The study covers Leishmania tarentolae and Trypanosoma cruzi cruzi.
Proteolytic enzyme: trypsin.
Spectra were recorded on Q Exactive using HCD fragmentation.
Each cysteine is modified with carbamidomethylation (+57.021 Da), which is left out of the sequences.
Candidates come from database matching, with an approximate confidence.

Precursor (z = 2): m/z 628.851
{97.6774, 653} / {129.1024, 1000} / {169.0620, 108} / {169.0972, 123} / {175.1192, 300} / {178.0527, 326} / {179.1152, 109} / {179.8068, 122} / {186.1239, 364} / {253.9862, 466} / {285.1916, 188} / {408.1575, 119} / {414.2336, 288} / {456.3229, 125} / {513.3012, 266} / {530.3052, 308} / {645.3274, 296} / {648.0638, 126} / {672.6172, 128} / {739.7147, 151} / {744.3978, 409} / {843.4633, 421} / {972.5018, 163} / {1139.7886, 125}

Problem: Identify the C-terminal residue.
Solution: R = arginine.

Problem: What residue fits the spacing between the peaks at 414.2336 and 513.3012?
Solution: gap=99.0676; residue=valine (V); residue mass=99.0684

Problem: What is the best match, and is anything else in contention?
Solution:
1) VGKEVVDGVAQR (confidence 0.99)

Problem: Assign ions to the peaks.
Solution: y1 175.1192, y5 530.3052, y6 645.3274, y7 744.3978, y8 843.4633, y9 972.5018, b3 285.1916, b4 414.2336, b5 513.3012, a2 129.1024, int(GK) 186.1239

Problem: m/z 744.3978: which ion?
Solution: m/z 744.3978 is y7: the last 7 residues (VDGVAQR), charge 1+.

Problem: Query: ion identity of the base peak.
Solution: The peak at m/z 129.1024 is assigned to a2, which represents the first 2 residues (VG), charge 1+, minus CO.

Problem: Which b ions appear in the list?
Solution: b3, b4 and b5.